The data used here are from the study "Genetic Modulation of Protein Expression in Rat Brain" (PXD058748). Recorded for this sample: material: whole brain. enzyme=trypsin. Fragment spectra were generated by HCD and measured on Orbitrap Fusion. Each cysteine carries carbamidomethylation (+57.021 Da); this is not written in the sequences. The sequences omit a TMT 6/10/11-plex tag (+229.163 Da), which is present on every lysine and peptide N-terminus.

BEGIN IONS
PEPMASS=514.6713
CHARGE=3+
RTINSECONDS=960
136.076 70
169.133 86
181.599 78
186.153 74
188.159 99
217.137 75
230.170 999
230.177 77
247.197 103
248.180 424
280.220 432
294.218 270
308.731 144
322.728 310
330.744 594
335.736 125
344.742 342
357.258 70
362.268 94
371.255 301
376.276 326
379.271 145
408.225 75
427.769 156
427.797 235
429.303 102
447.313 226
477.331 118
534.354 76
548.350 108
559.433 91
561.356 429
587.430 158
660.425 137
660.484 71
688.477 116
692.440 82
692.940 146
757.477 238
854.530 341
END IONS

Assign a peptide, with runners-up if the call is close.
KTPPVNAK
Certainty: 99%
Other possibilities: nothing close

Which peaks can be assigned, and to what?
230.17,whole tag
561.36,y3
344.74,b2(2+)
854.53,y6
376.28,y1
294.22,b1(2+)
757.48,y5
447.31,y2
587.43,b1
427.77,y6(2+)
660.43,y4
335.74,b2-H2O(2+)
688.48,b2
548.35,b6(2+)
429.30,y2-H2O
559.43,a1
408.23,PPVN internal
660.48,a2

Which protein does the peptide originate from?
Capping protein inhibiting regulator of actin dynamics (Cracd, A0ABK0LCY4), residues 816 to 823; number of other genes with the same peptide: 1.

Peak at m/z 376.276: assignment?
It is y1 at m/z 376.276: the last residue (K), charge 1+.

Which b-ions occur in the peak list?
b1, b2 and b6.

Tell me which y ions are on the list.
y1, y2, y3, y4, y5 and y6.